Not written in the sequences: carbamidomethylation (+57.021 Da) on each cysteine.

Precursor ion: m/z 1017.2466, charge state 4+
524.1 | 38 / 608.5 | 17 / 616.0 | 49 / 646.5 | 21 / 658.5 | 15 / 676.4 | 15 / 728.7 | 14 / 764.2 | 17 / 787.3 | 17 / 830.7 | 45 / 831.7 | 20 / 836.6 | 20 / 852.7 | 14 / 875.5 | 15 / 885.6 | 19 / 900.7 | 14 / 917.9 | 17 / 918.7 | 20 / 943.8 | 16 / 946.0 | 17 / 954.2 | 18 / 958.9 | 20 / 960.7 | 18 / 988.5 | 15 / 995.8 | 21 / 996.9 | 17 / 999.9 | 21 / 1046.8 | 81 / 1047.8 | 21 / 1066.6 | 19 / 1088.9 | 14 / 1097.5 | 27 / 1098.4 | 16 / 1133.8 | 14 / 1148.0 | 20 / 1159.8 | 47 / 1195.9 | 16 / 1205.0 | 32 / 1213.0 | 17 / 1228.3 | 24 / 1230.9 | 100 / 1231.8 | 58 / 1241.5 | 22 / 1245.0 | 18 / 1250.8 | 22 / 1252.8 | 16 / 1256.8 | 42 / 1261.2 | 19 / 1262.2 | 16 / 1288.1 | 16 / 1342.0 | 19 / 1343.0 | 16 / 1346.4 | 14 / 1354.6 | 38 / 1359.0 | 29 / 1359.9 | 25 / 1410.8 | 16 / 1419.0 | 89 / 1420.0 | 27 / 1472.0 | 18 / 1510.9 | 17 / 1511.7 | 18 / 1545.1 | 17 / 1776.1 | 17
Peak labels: {"y5": 608.5, "y7": 836.6, "y9": 1046.8, "y9^2+": 524.1, "y10": 1133.8, "y11": 1230.9, "y11^2+": 616.0, "y15^2+": 830.7, "b13^2+": 728.7, "b14^2+": 764.2, "b16^2+": 885.6, "b20^2+": 1148.0, "b22^2+": 1261.2, "b24^2+": 1354.6, "b25^2+": 1419.0, "b27^2+": 1510.9, "y9 iso1": 1047.8, "y11 iso1": 1231.8}
Top hit: GLEPVEPREDYGIAENFLYTLNGEEPSPIEVEAFNK, probability 0.90
Mods: none
Molecular formula: C183H273N43O62
Theoretical neutral mass: 4064.9531 Da
Error: +1.0 ppm
Share of listed intensity explained: 43%
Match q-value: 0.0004
Protein: Citrate synthase 2 (citZ, P39120)
Residues: 140-175
Species: Bacillus subtilis
Neutral mass: 4064.957 Da
Residues whose order the peaks leave open: G1-I13, E15-N16, F17-T20, G23-E24, P28-I29, E30-V31, E32-K36

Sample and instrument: The sample material stems from Bacillus subtilis subsp. subtilis str. 168. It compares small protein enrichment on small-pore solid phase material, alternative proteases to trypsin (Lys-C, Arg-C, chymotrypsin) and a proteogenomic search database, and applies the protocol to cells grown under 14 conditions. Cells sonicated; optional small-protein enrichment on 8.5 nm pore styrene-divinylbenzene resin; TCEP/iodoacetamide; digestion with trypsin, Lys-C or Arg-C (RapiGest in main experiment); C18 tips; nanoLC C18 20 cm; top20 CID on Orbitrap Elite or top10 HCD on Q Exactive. Enzyme used for proteolysis: trypsin. The technique used to fragment the peptides was CID. Expect fragment mass errors of up to 0.5 m/z.